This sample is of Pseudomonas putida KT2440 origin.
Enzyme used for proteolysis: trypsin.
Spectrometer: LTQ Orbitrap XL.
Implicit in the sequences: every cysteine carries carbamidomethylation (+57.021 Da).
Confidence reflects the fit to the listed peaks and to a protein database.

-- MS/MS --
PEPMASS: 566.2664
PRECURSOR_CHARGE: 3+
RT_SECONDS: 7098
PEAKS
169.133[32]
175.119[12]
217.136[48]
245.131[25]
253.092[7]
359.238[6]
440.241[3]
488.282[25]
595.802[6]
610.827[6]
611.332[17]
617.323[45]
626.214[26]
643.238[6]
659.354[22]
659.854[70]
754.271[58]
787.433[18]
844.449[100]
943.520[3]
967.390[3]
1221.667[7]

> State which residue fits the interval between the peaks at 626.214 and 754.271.
Observed difference: 128.057. Matching residue: glutamine (Q). Residue mass: 128.059.

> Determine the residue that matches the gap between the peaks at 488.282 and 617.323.
The spacing of 129.041 matches glutamate (E), whose residue mass is 129.043.

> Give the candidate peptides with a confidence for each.
DHGNSDQVGGLEEALR - 99%

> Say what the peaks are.
y1 175.12, b2 253.09, y3 359.24, y4 488.28, y5 617.32, b6 626.21, b7 754.27, y7 787.43, y8 844.45, y9 943.52, b10 967.39

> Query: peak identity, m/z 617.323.
m/z 617.323, ion y5, the last 5 residues (EEALR), charge 1+.

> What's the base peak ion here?
Ion y8 is the peak at m/z 844.449: the last 8 residues (GGLEEALR), charge 1+.

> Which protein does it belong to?
DUF1090 domain-containing protein (PP_4969, Q88D58), residues 48 to 63.

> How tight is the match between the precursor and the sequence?
Calculation gives m/z 566.2677, hence an error of -2.3 ppm.